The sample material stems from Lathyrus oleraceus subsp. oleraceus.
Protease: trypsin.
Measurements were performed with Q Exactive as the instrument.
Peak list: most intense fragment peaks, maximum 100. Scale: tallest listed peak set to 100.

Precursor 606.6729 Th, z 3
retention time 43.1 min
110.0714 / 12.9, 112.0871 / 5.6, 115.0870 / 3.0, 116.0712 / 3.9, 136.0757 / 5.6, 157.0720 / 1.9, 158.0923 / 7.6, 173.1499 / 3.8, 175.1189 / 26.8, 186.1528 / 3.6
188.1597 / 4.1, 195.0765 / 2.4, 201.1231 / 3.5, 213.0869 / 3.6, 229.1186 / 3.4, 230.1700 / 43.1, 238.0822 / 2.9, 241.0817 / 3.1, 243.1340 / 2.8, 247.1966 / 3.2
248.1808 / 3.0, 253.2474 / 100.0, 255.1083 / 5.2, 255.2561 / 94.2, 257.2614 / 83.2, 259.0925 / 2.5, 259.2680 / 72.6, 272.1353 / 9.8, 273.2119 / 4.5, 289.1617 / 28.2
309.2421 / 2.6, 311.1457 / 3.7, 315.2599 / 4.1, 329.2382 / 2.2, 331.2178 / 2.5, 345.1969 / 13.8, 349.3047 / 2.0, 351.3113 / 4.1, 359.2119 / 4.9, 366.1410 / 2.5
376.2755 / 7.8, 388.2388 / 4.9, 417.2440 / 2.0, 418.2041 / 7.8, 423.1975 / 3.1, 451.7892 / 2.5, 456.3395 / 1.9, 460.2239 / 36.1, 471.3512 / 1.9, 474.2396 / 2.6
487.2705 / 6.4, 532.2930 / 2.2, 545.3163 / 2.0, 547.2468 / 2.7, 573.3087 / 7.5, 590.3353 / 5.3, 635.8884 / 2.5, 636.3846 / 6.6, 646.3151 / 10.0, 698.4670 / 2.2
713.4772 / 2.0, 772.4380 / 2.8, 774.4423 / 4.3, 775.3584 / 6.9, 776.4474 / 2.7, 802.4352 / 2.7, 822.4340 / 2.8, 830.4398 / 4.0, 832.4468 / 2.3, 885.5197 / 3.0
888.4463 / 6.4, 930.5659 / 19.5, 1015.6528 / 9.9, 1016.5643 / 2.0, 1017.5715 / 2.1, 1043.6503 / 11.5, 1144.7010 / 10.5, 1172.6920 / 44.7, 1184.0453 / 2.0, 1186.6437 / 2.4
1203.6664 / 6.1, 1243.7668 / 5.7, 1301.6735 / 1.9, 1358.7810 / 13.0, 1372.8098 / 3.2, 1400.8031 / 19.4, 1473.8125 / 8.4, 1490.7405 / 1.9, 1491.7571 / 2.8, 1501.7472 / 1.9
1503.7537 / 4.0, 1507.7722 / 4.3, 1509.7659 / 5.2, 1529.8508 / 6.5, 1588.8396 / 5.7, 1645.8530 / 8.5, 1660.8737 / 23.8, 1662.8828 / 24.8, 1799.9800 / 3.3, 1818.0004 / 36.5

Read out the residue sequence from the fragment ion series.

Converting the precursor at m/z 606.6729 (3+) to neutral mass gives 1816.997 Da.

y series (read from the C-terminus; start 19.018, water plus a proton):
y1 175.1189: +156.1011 = R
y2 289.1617: +114.0428 = N
y3 418.2041: +129.0424 = E
y4 547.2468: +129.0427 = E
y5 646.3151: +99.0683 = V
y6 775.3584: +129.0433 = E
y7 888.4463: +113.0879 = L/I
y9 1358.7810: +470.3347 = possibly K(+229.16) + L/I
y10 1473.8125: +115.0315 = D
Delta (MH+ - last y): 344.19 = D with the terminal +229.16

The b ions, taken from the N-terminus, build up from a proton (1.007):
b1 345.1969: +344.1896 = D with the terminal +229.16
b2 460.2239: +115.0270 = D
b3 573.3087: +113.0848 = L/I
b4 930.5659: +357.2572 = K(+229.16)
b5 1043.6503: +113.0844 = L/I
b6 1172.6920: +129.0417 = E
b8 1400.8031: +228.1111 = possibly D + L/I, or E + V, or M + P
b9 1529.8508: +129.0477 = E
From the last b ion to the whole peptide (MH+, less water): 270.14 = possibly N + R

matched_peptide = (tmt)-DDIK(tmt)IEVEENR; calculated_mass = 1816.994 Da. Telling L from I takes more than these masses.

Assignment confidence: 99%
Peak assignments:
- imm. R-NH3, 112.0871
- y_1-NH3, 158.0923
- y_1, 175.1189
- cleaved tag, 230.1700
- y_2-NH3, 272.1353
- y_2, 289.1617
- b_1, 345.1969
- y_3, 418.2041
- b_2, 460.2239
- a_3, 545.3163
- y_4, 547.2468
- b_3, 573.3087
- b_7++, 636.3846
- y_5, 646.3151
- int. IK(tmt)IE, 713.4772
- y_6, 775.3584
- y_7, 888.4463
- b_4, 930.5659
- a_5, 1015.6528
- b_5, 1043.6503
- a_6, 1144.7010
- b_6, 1172.6920
- y_9, 1358.7810
- a_8, 1372.8098
- b_8, 1400.8031
- y_10, 1473.8125
- b_9, 1529.8508
- p, 1818.0004